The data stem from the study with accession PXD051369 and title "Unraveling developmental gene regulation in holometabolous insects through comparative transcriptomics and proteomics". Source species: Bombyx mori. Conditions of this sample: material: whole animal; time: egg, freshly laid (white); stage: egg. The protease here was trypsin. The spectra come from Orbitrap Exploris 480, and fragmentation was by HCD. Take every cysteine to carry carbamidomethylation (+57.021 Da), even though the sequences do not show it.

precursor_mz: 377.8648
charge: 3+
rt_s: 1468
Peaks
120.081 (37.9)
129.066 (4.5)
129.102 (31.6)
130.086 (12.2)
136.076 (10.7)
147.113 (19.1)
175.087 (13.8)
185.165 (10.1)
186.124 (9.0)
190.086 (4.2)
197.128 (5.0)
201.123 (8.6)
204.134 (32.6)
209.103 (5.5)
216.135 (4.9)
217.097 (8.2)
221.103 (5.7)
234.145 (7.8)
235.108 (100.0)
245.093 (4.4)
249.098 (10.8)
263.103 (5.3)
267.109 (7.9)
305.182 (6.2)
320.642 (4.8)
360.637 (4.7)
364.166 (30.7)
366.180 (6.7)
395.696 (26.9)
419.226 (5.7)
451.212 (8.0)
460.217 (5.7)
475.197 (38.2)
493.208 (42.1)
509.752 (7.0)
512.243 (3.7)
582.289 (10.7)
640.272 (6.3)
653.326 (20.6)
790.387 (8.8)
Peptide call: IVEHAYNTGK (99%)
Mods: none | Molecular formula: C50H78N14O16 | Error: +0.5 ppm | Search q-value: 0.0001 | Protein match: Malic enzyme (100101182, A0A8R2GBT1)
Explained peaks: 129.102 [y1-H2O], 130.086 [y1-NH3], 136.076 [imm Y], 147.113 [y1], 185.165 [a2], 186.124 [y2-H2O], 204.134 [y2], 305.182 [y3], 366.180 [int VEH], 395.696 [y7^2+], 419.226 [y4], 451.212 [y8-H2O^2+], 460.217 [y8^2+], 509.752 [y9^2+], 582.289 [y5], 653.326 [y6], 790.387 [y7]